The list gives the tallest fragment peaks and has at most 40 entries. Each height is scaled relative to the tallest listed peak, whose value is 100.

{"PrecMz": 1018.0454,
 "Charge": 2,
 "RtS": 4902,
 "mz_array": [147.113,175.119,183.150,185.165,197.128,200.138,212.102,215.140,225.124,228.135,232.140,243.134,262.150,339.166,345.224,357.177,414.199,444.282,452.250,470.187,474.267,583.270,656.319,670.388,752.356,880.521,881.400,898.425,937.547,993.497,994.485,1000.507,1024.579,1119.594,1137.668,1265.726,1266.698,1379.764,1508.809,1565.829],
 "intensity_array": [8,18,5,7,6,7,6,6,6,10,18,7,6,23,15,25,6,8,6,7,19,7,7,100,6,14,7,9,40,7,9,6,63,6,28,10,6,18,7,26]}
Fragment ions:
175.12: y1
232.14: y2
345.22: y3
474.27: y4
670.39: y6
880.52: y8
937.55: y9
1024.58: y10
1137.67: y11
1265.73: y12
1379.76: y13
1508.81: y14
1565.83: y15
243.13: b2
357.18: b3
656.32: b6
898.43: b8
225.12: b2-H2O
339.17: b3-H2O
452.25: b4-H2O
752.36: b7-H2O
881.40: b8-NH3
993.50: b9-H2O
994.49: b9-NH3
215.14: a2
197.13: int. PV
200.14: int. LN-CO
228.14: int. LN
414.20: int. NLGE
Interpretation: ELNLGENQLSGPIPVELGR
How sure: very high, 99%
Elemental formula: C88H147N25O30
Share of listed intensity explained: 88%
Bond coverage: 15 of 18
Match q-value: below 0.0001
Protein match: LRR-GTPase of the ROCO family (Esi_0032_0115, D7FX56)
Organism: Ectocarpus siliculosus
Residues whose order the peaks leave open: E1-L2, P12-I13, P14-V15

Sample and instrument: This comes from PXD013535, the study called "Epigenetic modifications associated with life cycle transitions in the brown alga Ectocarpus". The sample analysed here came from Ectocarpus siliculosus. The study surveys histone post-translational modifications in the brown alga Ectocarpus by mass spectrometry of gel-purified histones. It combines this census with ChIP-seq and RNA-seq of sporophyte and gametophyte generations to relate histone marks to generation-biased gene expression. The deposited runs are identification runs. Experimental condition: strain: Ec32; material: histones from isolated nuclei; extract: acid-extracted histones, SDS-PAGE gel band, protease digest. The protease here was trypsin. MS/MS on Q Exactive HF-X, fragmentation by HCD.